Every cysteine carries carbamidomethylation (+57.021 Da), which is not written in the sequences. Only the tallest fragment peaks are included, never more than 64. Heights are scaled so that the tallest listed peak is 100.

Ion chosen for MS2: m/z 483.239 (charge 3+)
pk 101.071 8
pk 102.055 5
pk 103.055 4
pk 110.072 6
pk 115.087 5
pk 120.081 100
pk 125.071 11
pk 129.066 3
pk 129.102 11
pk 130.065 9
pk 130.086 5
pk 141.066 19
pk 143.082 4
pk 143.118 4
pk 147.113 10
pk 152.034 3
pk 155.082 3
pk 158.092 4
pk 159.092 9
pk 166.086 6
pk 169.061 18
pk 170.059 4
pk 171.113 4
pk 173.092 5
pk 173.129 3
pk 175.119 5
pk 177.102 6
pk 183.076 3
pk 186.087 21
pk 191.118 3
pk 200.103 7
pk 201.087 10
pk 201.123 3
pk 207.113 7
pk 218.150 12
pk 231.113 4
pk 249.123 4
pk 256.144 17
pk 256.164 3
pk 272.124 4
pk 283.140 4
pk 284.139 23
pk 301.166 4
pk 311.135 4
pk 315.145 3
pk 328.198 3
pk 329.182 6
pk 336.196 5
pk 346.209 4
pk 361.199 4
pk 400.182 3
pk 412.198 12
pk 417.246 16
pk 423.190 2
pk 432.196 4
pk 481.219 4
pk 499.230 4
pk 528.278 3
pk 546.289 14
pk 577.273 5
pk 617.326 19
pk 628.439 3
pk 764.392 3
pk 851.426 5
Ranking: {"ANPWQSFAEAQAK": "very high"}
Calculated monoisotopic mass: 1446.6892 Da | Organism: Vibrio anguillarum | Order taken from the database: A1-N2, W4-Q5
Peak identities: immonium Q (101.071), immonium E (102.055), immonium F (120.081), y1-H2O (129.102), y1-NH3 (130.086), y1 (147.113), a2 (158.092), immonium W (159.092), b2-NH3 (169.061), internal AE-CO (173.092), internal AE-H2O (183.076), b2 (186.087), internal AQ (200.103), internal AE (201.087), y2-NH3 (201.123), y2 (218.150), internal PW-CO (256.144), internal AEA (272.124), b3 (283.140), internal PW (284.139), internal WQ (315.145), y3-H2O (328.198), y3-NH3 (329.182), y3 (346.209), internal AEAQ (400.182), internal PWQ (412.198), y4 (417.246), internal PWQS (499.230), y5-H2O (528.278), y5 (546.289), y6 (617.326), y7 (764.392), y8 (851.426)

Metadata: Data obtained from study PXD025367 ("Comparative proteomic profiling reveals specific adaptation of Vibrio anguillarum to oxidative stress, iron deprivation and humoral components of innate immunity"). The analysed material came from Vibrio anguillarum. Cultures in LB with 2% salt (LBs20) at 25°C harvested at several OD600 values or grown in M9va with salmon serum; pellet and secretome separated, bead homogenization, TCA precipitation, trypsin digestion, nanoLC-MS/MS on Ultimate 3000 with Q Exactive. Protease: trypsin. How were the spectra acquired? On Q Exactive, using HCD.